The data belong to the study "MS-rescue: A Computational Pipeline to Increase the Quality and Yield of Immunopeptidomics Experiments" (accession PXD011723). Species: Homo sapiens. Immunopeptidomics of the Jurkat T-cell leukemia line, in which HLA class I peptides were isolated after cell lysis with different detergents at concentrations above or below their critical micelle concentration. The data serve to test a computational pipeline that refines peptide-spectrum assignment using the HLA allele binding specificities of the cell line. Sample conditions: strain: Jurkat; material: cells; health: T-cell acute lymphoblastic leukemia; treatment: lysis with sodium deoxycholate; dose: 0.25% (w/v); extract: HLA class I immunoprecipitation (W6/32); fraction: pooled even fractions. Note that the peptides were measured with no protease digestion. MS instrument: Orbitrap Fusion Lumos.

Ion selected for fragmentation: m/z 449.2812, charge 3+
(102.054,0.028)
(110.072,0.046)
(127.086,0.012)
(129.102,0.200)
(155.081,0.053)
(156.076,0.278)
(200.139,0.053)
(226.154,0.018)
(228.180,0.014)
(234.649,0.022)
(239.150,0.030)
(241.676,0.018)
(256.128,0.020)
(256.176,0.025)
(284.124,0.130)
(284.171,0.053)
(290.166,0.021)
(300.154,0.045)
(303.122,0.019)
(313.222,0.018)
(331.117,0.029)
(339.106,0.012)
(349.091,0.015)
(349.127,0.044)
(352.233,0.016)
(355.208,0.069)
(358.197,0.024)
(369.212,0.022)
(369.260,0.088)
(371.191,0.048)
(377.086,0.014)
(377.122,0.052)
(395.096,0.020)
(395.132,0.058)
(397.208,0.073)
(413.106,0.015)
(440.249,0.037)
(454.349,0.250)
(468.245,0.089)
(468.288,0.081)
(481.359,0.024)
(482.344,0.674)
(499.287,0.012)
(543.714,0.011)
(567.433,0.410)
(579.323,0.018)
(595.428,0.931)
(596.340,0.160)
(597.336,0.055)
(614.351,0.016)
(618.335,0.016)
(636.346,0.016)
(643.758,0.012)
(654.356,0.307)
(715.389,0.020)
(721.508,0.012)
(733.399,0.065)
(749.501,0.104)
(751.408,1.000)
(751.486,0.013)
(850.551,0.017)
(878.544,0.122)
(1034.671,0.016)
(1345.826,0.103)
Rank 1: VRLLLPGELAKH (99%)
Mods: none
Formula: C62H108N18O15
Theoretical neutral mass: 1344.8242 Da
Cleavages seen: 10 of 11
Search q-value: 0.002
Precursor neutral mass: 1344.822 Da
Matched peaks:
m/z 102.054: E immonium
m/z 110.072: H immonium
m/z 127.086: PG-CO internal
m/z 155.081: PG internal
m/z 156.076: y1
m/z 200.139: AK internal
m/z 228.180: a2
m/z 234.649: y4 2+
m/z 239.150: b2-NH3
m/z 241.676: b4 2+
m/z 256.176: b2
m/z 284.124: PGE internal
m/z 284.171: y2
m/z 290.166: y5-H2O 2+
m/z 300.154: GEL internal
m/z 313.222: LAK internal
m/z 352.233: b3-NH3
m/z 355.208: y3
m/z 369.260: b3
m/z 371.191: GELA internal
m/z 397.208: LPGE internal
m/z 454.349: a4
m/z 468.245: PGELA internal
m/z 468.288: y4
m/z 482.344: b4
m/z 567.433: a5
m/z 579.323: y5-H2O
m/z 595.428: b5
m/z 596.340: PGELAK internal
m/z 597.336: y5
m/z 636.346: y6-H2O
m/z 654.356: y6
m/z 721.508: a7
m/z 733.399: y7-H2O
m/z 749.501: b7
m/z 751.408: y7
m/z 850.551: a8
m/z 878.544: b8
m/z 1345.826: p